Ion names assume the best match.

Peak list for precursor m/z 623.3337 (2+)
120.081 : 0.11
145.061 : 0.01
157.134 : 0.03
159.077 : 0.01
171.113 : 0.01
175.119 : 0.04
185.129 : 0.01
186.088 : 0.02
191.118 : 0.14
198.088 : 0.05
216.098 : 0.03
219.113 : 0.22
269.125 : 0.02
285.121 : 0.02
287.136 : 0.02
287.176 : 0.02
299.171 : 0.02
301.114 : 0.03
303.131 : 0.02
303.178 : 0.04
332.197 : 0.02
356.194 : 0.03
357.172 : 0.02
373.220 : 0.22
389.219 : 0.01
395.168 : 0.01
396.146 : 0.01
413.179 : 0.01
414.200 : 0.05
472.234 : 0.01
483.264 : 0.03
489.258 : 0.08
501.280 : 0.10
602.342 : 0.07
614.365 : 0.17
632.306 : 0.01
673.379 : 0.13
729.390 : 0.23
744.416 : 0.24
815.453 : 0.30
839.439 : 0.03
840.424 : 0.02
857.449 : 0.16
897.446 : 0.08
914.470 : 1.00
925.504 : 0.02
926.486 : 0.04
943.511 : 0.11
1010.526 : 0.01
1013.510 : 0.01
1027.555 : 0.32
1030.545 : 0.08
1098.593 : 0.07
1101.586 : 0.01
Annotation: y1 = 175.119; y3 = 373.220; y4 = 501.280; y5 = 614.365; y6 = 729.390; y7 = 857.449; y8 = 914.470; y9 = 1027.555; y10 = 1098.593; b2 = 219.113; b3 = 332.197; b4 = 389.219; b6 = 632.306; y3-NH3 = 356.194; y4-H2O = 483.264; y5-NH3++ = 299.171; y7-H2O = 839.439; y7-NH3 = 840.424; y8-NH3 = 897.446; y9-NH3 = 1010.526; a2 = 191.118; AI-CO internal = 157.134; IG internal = 171.113; AI internal = 185.129; GQ internal = 186.088; GQD internal = 301.114; IGQD internal = 414.200; Imm-F = 120.081
Peptide candidates:
#1 FAIGQDIQPTR: 99%
Theoretical neutral mass: 1244.6513 Da
Cleavages seen: 9 of 10
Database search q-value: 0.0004
Measured neutral mass: 1244.653 Da
Peptide ends: one end was not made by the enzyme

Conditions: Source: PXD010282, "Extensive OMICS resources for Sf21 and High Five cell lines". Organisms in this study: Spodoptera frugiperda and Trichoplusia ni. Recorded for this sample: strain: High Five; material: cells; extract: tryptic peptides, high pH reversed-phase prefractionated; method: MaxQuant Andromeda peak list, HCD FTMS. Protease used: trypsin. Processing: isotope clusters collapsed and converted to charge 1; other peaks left as measured.